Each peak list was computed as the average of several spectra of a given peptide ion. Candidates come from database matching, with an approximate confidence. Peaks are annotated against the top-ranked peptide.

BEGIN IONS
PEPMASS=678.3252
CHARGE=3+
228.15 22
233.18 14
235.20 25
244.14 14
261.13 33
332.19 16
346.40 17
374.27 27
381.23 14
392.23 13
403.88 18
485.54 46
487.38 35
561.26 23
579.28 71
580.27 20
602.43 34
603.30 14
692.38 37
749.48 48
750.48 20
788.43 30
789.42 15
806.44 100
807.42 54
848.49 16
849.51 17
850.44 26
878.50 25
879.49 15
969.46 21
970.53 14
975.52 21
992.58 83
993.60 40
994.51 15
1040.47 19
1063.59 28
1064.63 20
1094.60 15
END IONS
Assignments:
374.27  y3
487.38  y4
244.14  y4++
602.43  y5
749.48  y6
878.50  y7
235.20  b2
579.28  b5
692.38  b6
806.44  b7
403.88  b7++
969.46  b8
485.54  b8++
1040.47  b9
975.52  y8-H2O
332.19  b3-H2O
561.26  b5-H2O
788.43  b7-H2O
580.27  b5 isotope
603.30  y5 isotope
750.48  y6 isotope
807.42  b7 isotope
879.49  y7 isotope
970.53  b8 isotope
Candidate peptides:
- HPDTQLNYAN[Deamidated]EFDLNIK - good, 90%
- HPDTQLN[Deamidated]YANEFDLNIK - speculative, 5%
Mods: deamidation on N10 | Theoretical neutral mass: 2031.9538 Da | Matched intensity: 66% | Backbone bonds with an ion: 11 of 16

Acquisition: This sample is of Escherichia coli origin. Fragmentation was done with HCD. Fragment m/z values are accurate only to about 0.5.